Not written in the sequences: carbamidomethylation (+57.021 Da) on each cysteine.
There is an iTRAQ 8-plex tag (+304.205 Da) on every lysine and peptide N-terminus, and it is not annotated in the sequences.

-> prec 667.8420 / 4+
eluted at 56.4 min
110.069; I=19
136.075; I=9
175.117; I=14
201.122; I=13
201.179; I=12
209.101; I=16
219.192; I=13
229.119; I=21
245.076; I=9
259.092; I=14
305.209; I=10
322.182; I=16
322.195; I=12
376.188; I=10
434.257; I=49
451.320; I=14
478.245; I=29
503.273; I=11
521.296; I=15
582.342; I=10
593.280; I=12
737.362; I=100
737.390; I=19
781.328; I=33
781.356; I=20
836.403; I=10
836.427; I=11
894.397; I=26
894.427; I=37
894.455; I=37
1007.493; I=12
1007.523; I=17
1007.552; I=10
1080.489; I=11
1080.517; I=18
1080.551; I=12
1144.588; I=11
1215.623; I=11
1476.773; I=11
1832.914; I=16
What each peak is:
- y1, 175.117
- y4, 478.245
- y5, 593.280
- y7, 781.328
- y8, 894.427
- y9, 1007.493
- y16, 1832.914
- b1, 434.257
- b2, 521.296
- b4, 737.362
- b5, 836.427
- b7, 1080.489
- b2-H2O, 503.273
- VE-CO internal, 201.122
- VE internal, 229.119
- ED internal, 245.076
- DLF internal, 376.188
- Imm-H, 110.069
Match: ESTDVEDLFIAHIIGMDTMAR - 99%
Mods: only the fixed ones; Formula: C108[13C]7H186N29[15N]O38S2; Mass error: +7.4 ppm; Intensity explained: 56%; Bonds covered: 11 of 20; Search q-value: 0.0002; Order not fixed by the main ion series: T3-D4, E6-D7, L8-H12, G15-M16, T18-A20

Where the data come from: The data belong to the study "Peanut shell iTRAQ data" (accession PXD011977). The sample material stems from Arachis hypogaea. Sample conditions: run type: fraction series; material: shell; extract: high-pH reversed-phase peptide fraction; itraq channels: mixed treatment conditions. The peptides result from digestion with trypsin. For these measurements the instrument was TripleTOF 5600.